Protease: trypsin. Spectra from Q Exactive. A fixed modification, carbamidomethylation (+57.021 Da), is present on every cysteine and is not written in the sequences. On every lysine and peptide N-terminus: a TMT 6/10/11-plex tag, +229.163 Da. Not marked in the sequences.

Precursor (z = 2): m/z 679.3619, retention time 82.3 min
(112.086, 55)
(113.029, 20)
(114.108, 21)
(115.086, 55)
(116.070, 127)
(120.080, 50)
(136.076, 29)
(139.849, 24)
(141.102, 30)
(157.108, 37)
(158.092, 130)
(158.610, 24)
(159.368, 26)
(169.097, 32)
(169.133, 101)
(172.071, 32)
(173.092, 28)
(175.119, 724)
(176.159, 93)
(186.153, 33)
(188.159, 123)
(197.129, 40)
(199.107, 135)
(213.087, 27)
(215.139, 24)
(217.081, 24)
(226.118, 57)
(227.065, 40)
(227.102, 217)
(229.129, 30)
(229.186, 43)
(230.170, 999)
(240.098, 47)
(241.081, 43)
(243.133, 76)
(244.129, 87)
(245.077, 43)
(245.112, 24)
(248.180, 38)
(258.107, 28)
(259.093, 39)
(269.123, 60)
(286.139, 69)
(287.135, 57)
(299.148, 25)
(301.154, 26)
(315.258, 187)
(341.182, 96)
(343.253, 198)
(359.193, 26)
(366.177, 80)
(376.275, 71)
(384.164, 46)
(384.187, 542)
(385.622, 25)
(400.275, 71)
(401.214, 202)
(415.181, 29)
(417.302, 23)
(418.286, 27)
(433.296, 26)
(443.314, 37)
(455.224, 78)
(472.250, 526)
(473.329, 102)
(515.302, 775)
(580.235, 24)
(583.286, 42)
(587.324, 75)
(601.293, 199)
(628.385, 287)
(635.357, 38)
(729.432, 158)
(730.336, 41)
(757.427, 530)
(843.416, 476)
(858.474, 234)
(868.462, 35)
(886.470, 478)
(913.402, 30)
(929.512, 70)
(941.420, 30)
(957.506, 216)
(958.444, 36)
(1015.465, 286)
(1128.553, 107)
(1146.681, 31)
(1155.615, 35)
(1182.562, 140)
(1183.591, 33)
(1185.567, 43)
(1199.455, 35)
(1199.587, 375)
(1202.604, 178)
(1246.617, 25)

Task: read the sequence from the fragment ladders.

The precursor m/z of 679.3619 at charge 2+ translates to a neutral mass of 1356.709 Da.

y ions in order from the C-terminus, measured from water plus a proton (19.018):
y1 175.119: +156.101 = R
y3 401.214: +226.095 = possibly E + P (order not shown)
y4 472.250: +71.036 = A
y5 601.293: +129.043 = E
y6 730.336: +129.043 = E
y7 843.416: +113.080 = L/I
y8 958.444: +115.028 = D
y9 1015.465: +57.021 = G
End of the y ladder to MH+: 342.25 = L/I with the terminal +229.16

b-ion ladder, read starting at the N-terminus, from a single proton (1.007):
b1 343.253: +342.246 = L/I with the terminal +229.16
b2 400.275: +57.022 = G
b3 515.302: +115.027 = D
b4 628.385: +113.083 = L/I
b5 757.427: +129.042 = E
b6 886.470: +129.043 = E
b7 957.506: +71.036 = A
b9 1183.591: +226.085 = possibly E + P (order not shown)
(MH+ - H2O) less the final b ion: 156.11 = R

Sequence with mass gaps: LGDLEEA<226.085>R. I and L are not distinguished.

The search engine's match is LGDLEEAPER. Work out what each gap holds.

PE accounts for the 226.085 gap (calc. 226.095).
The peptide's calculated mass is 1356.709 Da.

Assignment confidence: confident
Fragment ions:
175.119	y1
401.214	y3
472.250	y4
601.293	y5
301.154	y5^2+
730.336	y6
843.416	y7
958.444	y8
1015.465	y9
343.253	b1
400.275	b2
515.302	b3
628.385	b4
757.427	b5
886.470	b6
957.506	b7
1183.591	b9
157.108	y1-18
158.092	y1-17
287.135	y2-17
384.187	y3-17
455.224	y4-17
583.286	y5-18
941.420	y8-17
868.462	b6-18
315.258	a1
729.432	a5
858.474	a6
929.512	a7
1155.615	a9
141.102	int(AP-28)
169.097	int(AP)
199.107	int(PE-28)
215.139	int(LE-28)
227.102	int(PE)
241.081	int(EE-18)
243.133	int(LE)
259.093	int(EE)
286.139	int(GDL)
415.181	int(GDLE)
112.086	imm. R-17
230.170	whole tag